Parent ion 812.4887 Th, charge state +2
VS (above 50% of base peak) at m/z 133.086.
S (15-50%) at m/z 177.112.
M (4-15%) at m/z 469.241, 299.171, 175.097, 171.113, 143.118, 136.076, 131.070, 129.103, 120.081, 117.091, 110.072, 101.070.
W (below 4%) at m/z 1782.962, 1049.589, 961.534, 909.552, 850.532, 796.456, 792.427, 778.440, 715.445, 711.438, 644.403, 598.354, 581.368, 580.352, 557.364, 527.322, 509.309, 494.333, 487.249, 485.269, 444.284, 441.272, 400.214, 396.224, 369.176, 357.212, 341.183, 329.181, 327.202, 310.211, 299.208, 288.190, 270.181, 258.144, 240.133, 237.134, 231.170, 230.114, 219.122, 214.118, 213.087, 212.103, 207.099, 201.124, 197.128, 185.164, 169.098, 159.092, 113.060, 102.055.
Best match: GIQTSPVLLASLGVGLV
ID confidence: 0.99
Modified residues: none | Chemical formula: C74H130N18O22 | Error: +1.3 ppm | Bond coverage: 11 of 16 | Protein's organism: Homo sapiens | Observed mass: 1622.963 Da | Residues the ladder does not order: G1-I2, P6-L8, G13-V14, L16-V17
Annotation: 143.118 a2, 171.113 b2, 469.241 b5-H2O, 299.171 b3, 101.070 Q immonium, 796.456 b8, 909.552 b9, 487.249 b5, 231.170 y2, 557.364 y6, 778.440 b8-H2O, 715.445 y8, 270.181 y3-H2O, 444.284 y5, 644.403 y7, 288.190 y3, 400.214 b4, 1049.589 b11-H2O

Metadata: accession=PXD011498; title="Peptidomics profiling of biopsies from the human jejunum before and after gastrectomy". The sample was taken from Homo sapiens. Biopsies were homogenised in 6 M guanidine HCl, proteins were precipitated with 80% acetonitrile, and peptides were cleaned by HLB micro-elution SPE, then reduced and alkylated. Nano/normal-flow LC-MS/MS ran on a Q Exactive Plus with data-dependent acquisition; peptides were identified in Peaks. Experimental condition: material: jejunum biopsy tissue; extract: peptides, guanidine HCl homogenate, acetonitrile precipitation, HLB solid phase extraction, reduced and alkylated. These are peptides measured without any protease digest.